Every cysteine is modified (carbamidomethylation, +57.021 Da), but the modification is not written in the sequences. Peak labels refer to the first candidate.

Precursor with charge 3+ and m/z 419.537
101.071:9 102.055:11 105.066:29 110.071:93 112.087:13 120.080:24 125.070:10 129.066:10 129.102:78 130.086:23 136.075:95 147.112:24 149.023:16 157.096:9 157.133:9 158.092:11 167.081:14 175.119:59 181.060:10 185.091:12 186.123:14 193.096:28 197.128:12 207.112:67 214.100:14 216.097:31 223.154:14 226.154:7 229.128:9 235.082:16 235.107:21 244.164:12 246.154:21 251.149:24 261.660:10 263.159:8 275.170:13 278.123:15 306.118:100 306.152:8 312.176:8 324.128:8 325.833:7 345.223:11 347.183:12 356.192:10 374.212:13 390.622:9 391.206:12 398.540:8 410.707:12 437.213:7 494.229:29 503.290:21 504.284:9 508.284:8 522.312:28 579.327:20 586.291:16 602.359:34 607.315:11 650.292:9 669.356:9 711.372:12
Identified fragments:
mz,ion
175.119,y1 +R
246.154,y2 +A
374.212,y3 +Q
650.292,y5 +M[Oxidation]E
251.149,b2 +HL
494.229,b4 +NE
607.315,b5 +L
158.092,y1-17
229.128,y2-17
586.291,y5-64
347.183,b3-18
223.154,a2
101.071,imm Q
102.055,imm E
110.071,imm H
112.087,imm R-17
Hits:
* HLNELM[Oxidation]EQAR | 0.99
Modified residues: oxidation on M6 | Formula: C51H85N17O18S | Calculated monoisotopic mass: 1255.5979 Da | Explained intensity: 27% | Bonds covered: 6 of 9 | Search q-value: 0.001 | Protein: DUF948 domain-containing protein (NITMOv2_3431, A0A0K2GFT8) | Protein positions: 60-69 | Taxon: Nitrospira moscoviensis

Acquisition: Sample species: Nitrospira moscoviensis. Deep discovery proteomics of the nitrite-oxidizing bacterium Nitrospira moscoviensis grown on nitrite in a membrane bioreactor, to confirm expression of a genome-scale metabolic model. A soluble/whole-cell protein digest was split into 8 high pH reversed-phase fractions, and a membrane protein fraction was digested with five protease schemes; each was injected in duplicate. The sample: run type: fraction series; strain: M-1; genome: NZ_CP011801.1; material: cells; medium: NOB mineral salts medium with nitrite; setting: membrane bioreactor, steady state; extract: soluble protein fraction, high pH reversed-phase fractionated; fraction: high pH fraction 3. The digestion used trypsin. Spectrometer: Q Exactive.